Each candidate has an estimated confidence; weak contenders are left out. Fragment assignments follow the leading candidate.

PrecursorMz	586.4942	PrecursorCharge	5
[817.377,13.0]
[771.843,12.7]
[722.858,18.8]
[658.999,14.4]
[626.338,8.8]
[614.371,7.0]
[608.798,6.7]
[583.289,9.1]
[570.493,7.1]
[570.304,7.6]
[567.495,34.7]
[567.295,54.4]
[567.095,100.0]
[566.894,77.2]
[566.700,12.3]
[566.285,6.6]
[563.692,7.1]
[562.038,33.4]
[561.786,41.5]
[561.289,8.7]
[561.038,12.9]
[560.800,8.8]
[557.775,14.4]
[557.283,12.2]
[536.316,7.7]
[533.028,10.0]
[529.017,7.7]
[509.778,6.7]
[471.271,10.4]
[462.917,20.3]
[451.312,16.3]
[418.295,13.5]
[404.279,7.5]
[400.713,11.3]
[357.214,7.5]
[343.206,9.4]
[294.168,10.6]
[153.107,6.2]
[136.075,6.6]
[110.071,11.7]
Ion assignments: 567.095 = p-H3PO4^5 isotope, 566.894 = p-H3PO4^5, 567.295 = p-H3PO4^5 2nd isotope, 567.495 = p-H3PO4^5 3rd isotope, 462.917 = y(9)+++, 722.858 = b(10)-H3PO4++, 658.999 = b(11)+++, 817.377 = y(7), 771.843 = b(10)++, 110.071 = imm H, 294.168 = y(5)++, 343.206 = y(3), 570.304 = y(5)-NH3, 404.279 = b(1), 614.371 = b(3)-H2O, 608.798 = b(8)-H3PO4++, 509.778 = b(6)++
Assignment: (itraq8)-VLDRDDS(ph)ELDK(itraq8)HDDPFAPR, probable, 90%
Calculated monoisotopic mass: 2927.4276 Da; Mass error: +2.4 ppm; Cleavages seen: 7 of 18; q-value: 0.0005; Organism: Phaeodactylum tricornutum; Observed mass: 2927.435 Da; Order not shown by the fragments: L2-D6, S7-D10, P15-F16, A17-R19

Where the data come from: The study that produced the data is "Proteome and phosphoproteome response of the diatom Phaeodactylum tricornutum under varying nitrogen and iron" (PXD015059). The sample under study is from Phaeodactylum tricornutum. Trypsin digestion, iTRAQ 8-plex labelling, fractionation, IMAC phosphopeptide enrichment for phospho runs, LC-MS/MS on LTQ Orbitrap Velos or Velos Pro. The sample: material: cells. The digest was prepared with trypsin. Instrument: LTQ Orbitrap Velos.